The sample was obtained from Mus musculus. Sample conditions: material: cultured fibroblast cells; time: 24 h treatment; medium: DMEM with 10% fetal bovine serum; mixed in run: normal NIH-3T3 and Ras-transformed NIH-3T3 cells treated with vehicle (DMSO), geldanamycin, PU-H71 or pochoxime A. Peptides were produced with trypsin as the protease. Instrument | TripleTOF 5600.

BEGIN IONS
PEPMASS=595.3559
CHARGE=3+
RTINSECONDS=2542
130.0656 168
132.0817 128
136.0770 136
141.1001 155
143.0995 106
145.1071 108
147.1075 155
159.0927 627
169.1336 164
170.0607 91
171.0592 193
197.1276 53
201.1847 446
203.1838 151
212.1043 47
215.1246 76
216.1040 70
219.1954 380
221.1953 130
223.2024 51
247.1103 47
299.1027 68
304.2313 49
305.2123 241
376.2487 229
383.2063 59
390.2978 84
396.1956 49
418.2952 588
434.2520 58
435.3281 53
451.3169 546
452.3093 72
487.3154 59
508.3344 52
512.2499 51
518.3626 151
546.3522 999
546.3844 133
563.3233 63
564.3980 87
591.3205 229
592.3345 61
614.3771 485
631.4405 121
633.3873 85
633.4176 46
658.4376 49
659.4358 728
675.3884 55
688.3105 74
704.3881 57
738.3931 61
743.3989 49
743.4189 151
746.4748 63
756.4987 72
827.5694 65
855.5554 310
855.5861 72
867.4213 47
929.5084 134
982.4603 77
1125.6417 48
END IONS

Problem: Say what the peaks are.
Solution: 451.3169 y1 | 614.3771 y2 | 743.4189 y3 | 929.5084 y4 | 1125.6417 y6 | 563.3233 y6^2+ | 418.2952 b1 | 546.3522 b2 | 659.4358 b3 | 756.4987 b4 | 855.5554 b5 | 390.2978 a1 | 518.3626 a2 | 631.4405 a3 | 169.1336 PV-CO internal | 197.1276 PV internal | 383.2063 PVW internal | 512.2499 PVWE internal | 136.0770 Imm-Y | 159.0927 Imm-W | 305.2123 whole tag

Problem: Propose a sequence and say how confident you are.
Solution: (itraq8)-LQLPVWEYK(itraq8)
Confidence: 0.99